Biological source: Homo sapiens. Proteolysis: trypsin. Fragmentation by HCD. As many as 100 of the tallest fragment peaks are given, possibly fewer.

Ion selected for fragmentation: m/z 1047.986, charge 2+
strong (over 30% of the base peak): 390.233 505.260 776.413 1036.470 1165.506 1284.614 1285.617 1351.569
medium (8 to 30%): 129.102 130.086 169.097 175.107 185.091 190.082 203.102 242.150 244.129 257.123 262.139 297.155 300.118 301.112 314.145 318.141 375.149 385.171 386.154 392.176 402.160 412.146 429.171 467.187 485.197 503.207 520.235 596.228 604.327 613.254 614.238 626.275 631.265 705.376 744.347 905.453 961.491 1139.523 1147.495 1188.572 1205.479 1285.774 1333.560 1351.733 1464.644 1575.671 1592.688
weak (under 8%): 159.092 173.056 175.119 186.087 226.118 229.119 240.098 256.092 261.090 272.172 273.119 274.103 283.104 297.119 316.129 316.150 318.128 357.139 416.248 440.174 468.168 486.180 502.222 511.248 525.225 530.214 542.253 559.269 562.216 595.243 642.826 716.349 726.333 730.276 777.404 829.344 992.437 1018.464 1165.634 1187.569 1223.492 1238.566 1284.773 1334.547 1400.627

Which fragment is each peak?
mz,ion
262.139,y2+
390.233,y3+
505.260,y4+
604.327,y5+
705.376,y6+
776.413,y7+
905.453,y8+
203.102,b2+
318.128,b3+
375.149,b4+
503.207,b5+
631.265,b6+
744.347,b7+
129.102,y1-H2O+
130.086,y1-NH3+
244.129,y2-H2O+
185.091,b2-H2O+
300.118,b3-H2O+
357.139,b4-H2O+
485.197,b5-H2O+
486.180,b5-NH3+
613.254,b6-H2O+
614.238,b6-NH3+
726.333,b7-H2O+
175.107,a2+
716.349,a7+
256.092,int. TDG-H2O
274.103,int. TDG
301.112,int. DGQ
314.145,int. GQQ
316.150,int. TVD
402.160,int. TDGQ
429.171,int. DGQQ
159.092,imm(W)

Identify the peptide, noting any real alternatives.
TTDGQQIWEMEATVDKDK [high, 99%]

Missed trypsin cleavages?
Uncut after K16; total 1.